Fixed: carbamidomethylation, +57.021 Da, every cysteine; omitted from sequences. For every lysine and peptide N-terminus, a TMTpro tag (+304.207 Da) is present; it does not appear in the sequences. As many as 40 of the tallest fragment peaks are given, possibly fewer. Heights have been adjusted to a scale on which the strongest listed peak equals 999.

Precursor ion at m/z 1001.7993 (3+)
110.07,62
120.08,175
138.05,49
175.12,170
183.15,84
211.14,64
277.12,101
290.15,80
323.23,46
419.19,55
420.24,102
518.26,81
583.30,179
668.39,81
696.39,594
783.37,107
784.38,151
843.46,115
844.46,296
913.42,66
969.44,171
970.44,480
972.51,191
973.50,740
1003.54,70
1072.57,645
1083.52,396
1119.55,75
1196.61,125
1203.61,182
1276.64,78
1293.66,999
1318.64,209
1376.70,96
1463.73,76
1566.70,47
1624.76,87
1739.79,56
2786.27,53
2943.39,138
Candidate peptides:
1. DYIFEVM[Oxidation]DCSMPLIGEHQVEDR 50%
2. DYIFEVMDCSM[Oxidation]PLIGEHQVEDR 45%
Same sequence; the site is what is uncertain.
From protein: Synapsin-2 (Syn2, Q63537)
Residues: 383-404
Ion assignments for the first candidate: 175.12 is y1, 290.15 is y2, 419.19 is y3, 518.26 is y4, 783.37 is y6, 969.44 is y8, 420.24 is b1, 583.30 is b2, 696.39 is b3, 843.46 is b4, 972.51 is b5, 668.39 is a3, 110.07 is Imm-H, 120.08 is Imm-F

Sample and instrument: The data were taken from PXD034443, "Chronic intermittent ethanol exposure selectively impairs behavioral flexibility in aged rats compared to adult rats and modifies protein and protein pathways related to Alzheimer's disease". organism=Rattus norvegicus. The sample: material: hippocampus; time: aged (70 weeks old at start); tmt mix: ethanol gavage and water gavage rats; fraction: 17. Digested with trypsin. MS instrument: Q Exactive HF.